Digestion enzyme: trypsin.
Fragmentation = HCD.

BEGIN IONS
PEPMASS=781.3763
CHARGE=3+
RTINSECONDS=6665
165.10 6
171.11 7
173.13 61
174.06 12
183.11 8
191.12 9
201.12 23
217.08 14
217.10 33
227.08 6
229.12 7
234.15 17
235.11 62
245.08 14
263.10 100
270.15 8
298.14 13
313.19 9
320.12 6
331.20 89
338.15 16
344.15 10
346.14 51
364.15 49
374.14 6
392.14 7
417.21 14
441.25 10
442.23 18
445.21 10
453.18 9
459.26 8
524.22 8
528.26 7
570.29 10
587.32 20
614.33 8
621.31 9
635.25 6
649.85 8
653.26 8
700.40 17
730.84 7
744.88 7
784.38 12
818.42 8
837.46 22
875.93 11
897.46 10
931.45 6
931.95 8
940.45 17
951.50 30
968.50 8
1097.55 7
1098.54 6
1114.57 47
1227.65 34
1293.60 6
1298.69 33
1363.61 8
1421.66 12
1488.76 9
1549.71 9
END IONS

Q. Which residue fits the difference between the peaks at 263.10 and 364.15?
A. A gap of 101.05 fits threonine (T), residue mass 101.05.

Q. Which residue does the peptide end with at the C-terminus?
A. That is lysine (K).

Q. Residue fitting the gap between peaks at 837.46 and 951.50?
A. That is a gap of 114.04, so it matches asparagine (N) (residue mass 114.04).

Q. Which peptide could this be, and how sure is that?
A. FDTVEDFW(kyn)ALYNHIQQPSK
Estimated confidence: 0.90
Lower-ranked matches: none close

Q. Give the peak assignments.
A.
173.13,internal-TV-CO
183.11,internal-TV-H2O
201.12,internal-TV
217.08,internal-DT
229.12,internal-VE
234.15,y2
235.11,a2
245.08,internal-ED
263.10,b2
313.19,y3-H2O
331.20,y3
338.15,internal-FW(kyn)
344.15,internal-VED
346.14,b3-H2O
364.15,b3
374.14,internal-EDF-H2O
392.14,internal-EDF
441.25,y4-H2O
442.23,y4-NH3
445.21,b4-H2O
453.18,internal-DFW(kyn)
459.26,y4
524.22,internal-DFW(kyn)A
528.26,internal-LYNH
570.29,y5-NH3
587.32,y5
614.33,y10²⁺
649.85,y11²⁺
700.40,y6
744.88,y12²⁺
818.42,y13²⁺
837.46,y7
875.93,y14²⁺
931.45,y15-H2O²⁺
931.95,y15-NH3²⁺
940.45,y15²⁺
951.50,y8
1097.55,y9-NH3
1114.57,y9
1227.65,y10
1298.69,y11
1488.76,y12

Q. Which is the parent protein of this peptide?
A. Eukaryotic translation initiation factor 4E family member 1c isoform X1 (eif4e1c, A0AC58H109), residues 79 to 97.